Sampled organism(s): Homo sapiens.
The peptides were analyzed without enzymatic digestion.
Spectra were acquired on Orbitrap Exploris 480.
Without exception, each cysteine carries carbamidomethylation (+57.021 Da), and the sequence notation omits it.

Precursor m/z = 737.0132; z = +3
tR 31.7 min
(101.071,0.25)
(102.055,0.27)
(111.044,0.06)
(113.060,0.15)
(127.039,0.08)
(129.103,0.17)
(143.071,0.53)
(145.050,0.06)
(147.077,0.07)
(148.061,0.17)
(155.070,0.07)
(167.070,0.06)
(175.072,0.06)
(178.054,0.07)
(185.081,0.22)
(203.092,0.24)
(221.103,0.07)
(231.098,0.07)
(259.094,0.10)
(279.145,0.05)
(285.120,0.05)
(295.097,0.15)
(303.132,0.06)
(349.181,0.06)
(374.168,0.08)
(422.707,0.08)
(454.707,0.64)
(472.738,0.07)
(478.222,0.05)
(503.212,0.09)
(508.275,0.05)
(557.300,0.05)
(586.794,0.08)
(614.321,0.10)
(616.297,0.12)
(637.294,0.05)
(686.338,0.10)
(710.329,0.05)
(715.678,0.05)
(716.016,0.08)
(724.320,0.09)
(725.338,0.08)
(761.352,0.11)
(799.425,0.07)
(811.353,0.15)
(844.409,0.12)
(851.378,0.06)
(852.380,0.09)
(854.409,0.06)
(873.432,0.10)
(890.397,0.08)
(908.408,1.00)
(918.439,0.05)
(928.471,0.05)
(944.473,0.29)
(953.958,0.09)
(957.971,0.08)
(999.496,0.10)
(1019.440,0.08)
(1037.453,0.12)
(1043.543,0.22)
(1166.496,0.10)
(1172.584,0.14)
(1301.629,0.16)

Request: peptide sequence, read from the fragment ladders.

The precursor appears at m/z 737.0132 with charge 3+; its neutral mass is 2208.018 Da.

Series: y; read from: C-terminus; start: water plus a proton (19.018):
y1 148.061: +129.043 = E
y2 295.097: +147.036 = M(+15.99)
y? 637.294: +342.197 = a gap that fits R + W (order open)
y? 724.320: +87.026 = S
y? 811.353: +87.033 = S
y? 908.408: +97.055 = P
y? 1037.453: +129.045 = E
y? 1166.496: +129.043 = E
Intact peptide (MH+) less the final y ion: 1042.53 = a stretch that the mass alone does not identify

b ladder (N-terminus first), start = proton (1.007):
b2 175.072: +174.065 = a gap consistent with S + S
b3 303.132: +128.060 = Q
b4 374.168: +71.036 = A
b5 503.212: +129.044 = E
b6 616.297: +113.085 = L/I
b8 873.432: +257.135 = a gap that fits A + W, or E + K, or R + T (order open)
b9 944.473: +71.041 = A
b10 1043.543: +99.070 = V
b11 1172.584: +129.041 = E
b12 1301.629: +129.045 = E

Putting the steps together: <gap 174.065>QAEL<gap 257.135>AVEEPSS<gap 342.197>M(ox)E. This is not a full sequence. Each L may be isoleucine.

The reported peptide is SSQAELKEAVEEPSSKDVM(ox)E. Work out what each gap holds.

SS accounts for the 174.065 gap (calc. 174.064).
KE accounts for the 257.135 gap (calc. 257.138).
KDV accounts for the 342.197 gap (calc. 342.190).
Whole peptide: calculated 2208.010 Da, measured 2208.018.

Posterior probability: 99%
Marked peaks: 101.071 Imm-Q, 102.055 Imm-E, 147.077 a2, 148.061 y1, 175.072 b2, 231.098 y2-CH4SO, 259.094 int(EE), 285.120 b3-H2O, 295.097 y2, 303.132 b3, 374.168 b4, 422.707 y8-CH4SO^2, 454.707 y8^2, 472.738 b9^2, 503.212 b5, 586.794 b11^2, 614.321 int(PSSKDV), 616.297 b6, 637.294 y5, 715.678 parent-CH4SO^3, 716.016 parent-CH4SO^3 M+1, 724.320 y6, 811.353 y7, 844.409 y8-CH4SO, 873.432 b8, 890.397 y8-H2O, 908.408 y8, 918.439 y16^2, 944.473 b9, 953.958 y17^2, 957.971 b18^2, 1019.440 y9-H2O, 1037.453 y9, 1043.543 b10, 1166.496 y10, 1172.584 b11, 1301.629 b12